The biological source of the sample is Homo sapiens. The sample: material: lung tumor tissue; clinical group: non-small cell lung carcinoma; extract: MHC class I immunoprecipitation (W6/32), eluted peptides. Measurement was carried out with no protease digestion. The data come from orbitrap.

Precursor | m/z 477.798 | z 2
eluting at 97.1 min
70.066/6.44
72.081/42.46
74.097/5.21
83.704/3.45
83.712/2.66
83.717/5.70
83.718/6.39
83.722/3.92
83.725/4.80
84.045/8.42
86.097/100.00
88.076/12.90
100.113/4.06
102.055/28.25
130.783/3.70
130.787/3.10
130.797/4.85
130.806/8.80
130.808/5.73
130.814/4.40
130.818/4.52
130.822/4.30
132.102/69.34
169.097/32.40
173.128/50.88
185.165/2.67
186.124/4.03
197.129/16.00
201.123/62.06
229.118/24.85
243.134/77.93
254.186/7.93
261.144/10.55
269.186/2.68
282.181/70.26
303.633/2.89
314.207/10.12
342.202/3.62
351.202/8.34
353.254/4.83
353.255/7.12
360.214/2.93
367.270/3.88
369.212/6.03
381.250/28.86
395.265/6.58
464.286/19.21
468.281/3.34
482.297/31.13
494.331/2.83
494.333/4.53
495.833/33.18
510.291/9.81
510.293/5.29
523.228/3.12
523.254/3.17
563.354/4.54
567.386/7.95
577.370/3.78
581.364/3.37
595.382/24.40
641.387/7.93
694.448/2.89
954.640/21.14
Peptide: SLLPAIVEL
How sure: very high
Modified residues: none | Explained intensity: 76% | Backbone bonds with an ion: 6 of 8 | Measured neutral mass: 953.581 Da | Residues whose order the peaks leave open: S1-L2, P4-A5
Annotated peaks: immonium P (70.066) | immonium V (72.081) | immonium E-H2O (84.045) | immonium L/I (86.097) | immonium E (102.055) | y1 (132.102) | int. PA (169.097) | a2 (173.128) | b2 (201.123) | int. VE (229.118) | y2-H2O (243.134) | y2 (261.144) | int. LPA (282.181) | b3 (314.207) | y3-H2O (342.202) | y3 (360.214) | int. PAIV (381.250) | int. LLPA (395.265) | b5-H2O (464.286) | b5 (482.297) | int. PAIVE (510.291) | a6 (567.386) | b6-H2O (577.370) | b6 (595.382) | y6 (641.387) | b7 (694.448)